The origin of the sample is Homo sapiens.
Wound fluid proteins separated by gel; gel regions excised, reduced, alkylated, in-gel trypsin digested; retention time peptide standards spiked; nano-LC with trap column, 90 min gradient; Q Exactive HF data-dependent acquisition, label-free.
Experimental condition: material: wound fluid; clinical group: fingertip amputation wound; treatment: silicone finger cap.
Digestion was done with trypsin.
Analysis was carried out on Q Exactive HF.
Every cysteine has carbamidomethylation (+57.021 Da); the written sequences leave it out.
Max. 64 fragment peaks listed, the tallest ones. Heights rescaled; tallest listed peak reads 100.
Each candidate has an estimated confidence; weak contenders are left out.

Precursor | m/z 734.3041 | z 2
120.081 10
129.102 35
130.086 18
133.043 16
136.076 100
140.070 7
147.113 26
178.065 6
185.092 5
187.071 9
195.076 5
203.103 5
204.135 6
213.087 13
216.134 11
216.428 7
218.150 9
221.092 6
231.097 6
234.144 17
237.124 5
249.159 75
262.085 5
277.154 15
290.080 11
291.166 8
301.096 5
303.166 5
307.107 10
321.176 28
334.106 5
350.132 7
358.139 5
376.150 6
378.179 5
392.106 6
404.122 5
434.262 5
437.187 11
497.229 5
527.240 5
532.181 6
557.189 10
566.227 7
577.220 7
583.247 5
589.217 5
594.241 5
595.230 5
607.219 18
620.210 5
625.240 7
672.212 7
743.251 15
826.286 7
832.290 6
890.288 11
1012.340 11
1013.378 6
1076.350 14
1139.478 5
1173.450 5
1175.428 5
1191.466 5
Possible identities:
#1 YICENQDSISSK plus an aluminium ion in place of three protons (+23.958 Da), site not determined - very likely
From protein: Albumin (ALB, P02768)
Residues: 287-298
Observed mass: 1466.594 Da
Explained peaks:
129.102  y1-18
130.086  y1-17
133.043  immonium C(cam)
136.076  immonium Y
147.113  y1
216.134  y2-18
234.144  y2
249.159  a2
262.085  internal CE-28
277.154  b2
290.080  internal CE
303.166  y3-18
321.176  y3
404.122  internal CEN
434.262  y4
437.187  b3
532.181  internal CENQ
566.227  b4
1173.450  y10-18